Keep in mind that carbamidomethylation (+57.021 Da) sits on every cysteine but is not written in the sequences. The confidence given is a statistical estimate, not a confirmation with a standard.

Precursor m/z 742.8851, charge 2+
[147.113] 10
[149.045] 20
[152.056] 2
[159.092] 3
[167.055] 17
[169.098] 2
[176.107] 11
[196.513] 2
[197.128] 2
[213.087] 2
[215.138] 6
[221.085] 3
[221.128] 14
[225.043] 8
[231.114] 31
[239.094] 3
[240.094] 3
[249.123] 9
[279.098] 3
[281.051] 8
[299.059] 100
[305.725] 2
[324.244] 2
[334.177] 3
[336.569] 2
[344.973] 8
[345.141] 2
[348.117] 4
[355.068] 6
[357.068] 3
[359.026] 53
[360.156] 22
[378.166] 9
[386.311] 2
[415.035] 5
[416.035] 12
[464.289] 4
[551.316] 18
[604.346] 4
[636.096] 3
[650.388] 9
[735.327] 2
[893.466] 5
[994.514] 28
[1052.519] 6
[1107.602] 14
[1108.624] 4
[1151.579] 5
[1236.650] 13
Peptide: FTEITNEVSGFIK
Est. probability: 0.99
Modifications: none | Molecular formula: C68H105N15O22 | Monoisotopic mass: 1483.7559 Da | Precursor error: -0.1 ppm | Explained intensity: 37% | Bonds covered: 8 of 12 | Protein's organism: Caenorhabditis elegans | Order not shown by the fragments: F1-T2, N6-E7, G10-I12
Ion assignments:
* 231.114 = b2-H2O
* 994.514 = y9
* 360.156 = b3-H2O
* 551.316 = y5
* 221.128 = a2
* 1107.602 = y10
* 1236.650 = y11
* 147.113 = y1
* 249.123 = b2
* 378.166 = b3
* 650.388 = y6
* 893.466 = y8
* 464.289 = y4
* 345.141 = int TNE

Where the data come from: Source organism: Caenorhabditis elegans. Digested with trypsin. Acquisition was done on Q Exactive. Fragment m/z values are singly charged equivalents where a charge could be assigned, and as recorded otherwise.